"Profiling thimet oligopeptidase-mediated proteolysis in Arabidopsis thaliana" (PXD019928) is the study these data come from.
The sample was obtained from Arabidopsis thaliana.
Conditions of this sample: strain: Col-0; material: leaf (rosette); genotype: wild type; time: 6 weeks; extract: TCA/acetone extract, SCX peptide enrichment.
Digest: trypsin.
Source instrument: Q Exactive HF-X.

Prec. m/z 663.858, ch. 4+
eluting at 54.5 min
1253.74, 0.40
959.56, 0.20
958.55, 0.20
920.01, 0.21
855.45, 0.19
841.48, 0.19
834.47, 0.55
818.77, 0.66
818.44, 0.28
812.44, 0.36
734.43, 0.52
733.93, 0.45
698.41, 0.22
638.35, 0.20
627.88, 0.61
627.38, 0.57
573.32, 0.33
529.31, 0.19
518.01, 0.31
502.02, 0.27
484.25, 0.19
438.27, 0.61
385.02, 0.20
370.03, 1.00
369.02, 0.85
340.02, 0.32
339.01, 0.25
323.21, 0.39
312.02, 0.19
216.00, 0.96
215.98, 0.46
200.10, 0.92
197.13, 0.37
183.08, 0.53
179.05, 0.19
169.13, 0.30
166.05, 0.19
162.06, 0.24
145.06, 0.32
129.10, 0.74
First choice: AQEEVQ[+0.9840]KSADVAAAPVVKEKPITDK
Estimated confidence: moderate
Precursor neutral mass: 2651.403 Da
Annotation: 573.32 is y5, 958.55 is y8 +KEK, 529.31 is y9(2+) +V, 1253.74 is y11 +PV, 627.38 is y11(2+), 698.41 is y13(2+) +AA, 733.93 is y14(2+) +A, 920.01 is y18(2+), 818.44 is y23(3+), 200.10 is b2 +AQ, 129.10 is y1-H2O, 183.08 is b2-NH3, 627.88 is y11(2+) isotope, 734.43 is y14(2+) isotope, 818.77 is y23(3+) isotope, 959.56 is y8 isotope